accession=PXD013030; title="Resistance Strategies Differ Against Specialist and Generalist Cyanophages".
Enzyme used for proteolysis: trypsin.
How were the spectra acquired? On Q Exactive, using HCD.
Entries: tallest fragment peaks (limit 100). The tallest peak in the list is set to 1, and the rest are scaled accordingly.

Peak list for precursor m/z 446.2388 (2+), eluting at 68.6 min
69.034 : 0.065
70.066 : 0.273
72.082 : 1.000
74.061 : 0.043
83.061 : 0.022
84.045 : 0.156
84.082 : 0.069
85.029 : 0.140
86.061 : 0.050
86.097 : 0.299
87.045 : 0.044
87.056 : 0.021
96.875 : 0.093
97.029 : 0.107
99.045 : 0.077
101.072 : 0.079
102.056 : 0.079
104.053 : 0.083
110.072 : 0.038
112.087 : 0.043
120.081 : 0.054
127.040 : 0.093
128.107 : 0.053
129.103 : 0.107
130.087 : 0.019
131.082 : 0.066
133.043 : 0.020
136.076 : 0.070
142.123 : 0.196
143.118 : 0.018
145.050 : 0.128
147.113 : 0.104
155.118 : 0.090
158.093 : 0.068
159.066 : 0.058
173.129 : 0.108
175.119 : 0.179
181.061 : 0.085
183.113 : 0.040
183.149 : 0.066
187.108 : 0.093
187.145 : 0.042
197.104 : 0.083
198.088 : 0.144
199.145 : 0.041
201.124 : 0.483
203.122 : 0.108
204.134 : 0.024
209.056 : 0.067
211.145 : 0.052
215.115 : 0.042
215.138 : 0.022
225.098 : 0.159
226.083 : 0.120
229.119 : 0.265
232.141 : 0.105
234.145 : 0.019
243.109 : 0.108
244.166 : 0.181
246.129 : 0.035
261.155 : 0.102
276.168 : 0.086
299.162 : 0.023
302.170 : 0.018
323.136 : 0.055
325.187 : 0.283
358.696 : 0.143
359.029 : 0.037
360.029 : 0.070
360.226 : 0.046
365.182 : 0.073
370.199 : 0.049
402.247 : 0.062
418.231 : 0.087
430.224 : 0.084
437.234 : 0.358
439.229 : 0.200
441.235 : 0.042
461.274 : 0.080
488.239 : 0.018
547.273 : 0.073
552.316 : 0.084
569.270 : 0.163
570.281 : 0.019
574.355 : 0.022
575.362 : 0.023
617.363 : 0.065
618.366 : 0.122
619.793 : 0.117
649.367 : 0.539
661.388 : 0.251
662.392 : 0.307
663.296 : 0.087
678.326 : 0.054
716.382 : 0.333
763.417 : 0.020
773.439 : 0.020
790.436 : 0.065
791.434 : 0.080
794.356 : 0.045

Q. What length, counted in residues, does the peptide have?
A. Length: 7 residues.

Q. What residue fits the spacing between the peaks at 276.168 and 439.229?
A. Here the gap is 163.061, a match for tyrosine (Y) with its residue mass of 163.063.

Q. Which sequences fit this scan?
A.
* QNPLYTR [99%]

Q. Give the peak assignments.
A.
mz,ion
175.119,y1
276.168,y2
439.229,y3
552.316,y4
649.367,y5
325.187,y5^2
763.417,y6
243.109,b2
158.093,y1-NH3
225.098,b2-H2O
226.083,b2-NH3
323.136,b3-NH3
101.072,a1
215.115,a2
437.234,prec-H2O^2
70.066,imm P
74.061,imm T
84.045,imm Q-NH3
86.097,imm L/I
87.056,imm N
112.087,imm R-NH3
136.076,imm Y

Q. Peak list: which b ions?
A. b2.

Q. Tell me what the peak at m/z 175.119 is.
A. The peak at m/z 175.119 is y1: the last residue (R), charge 1+.

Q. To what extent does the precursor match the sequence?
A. Calculation gives m/z 446.2378, hence an error of +2.3 ppm.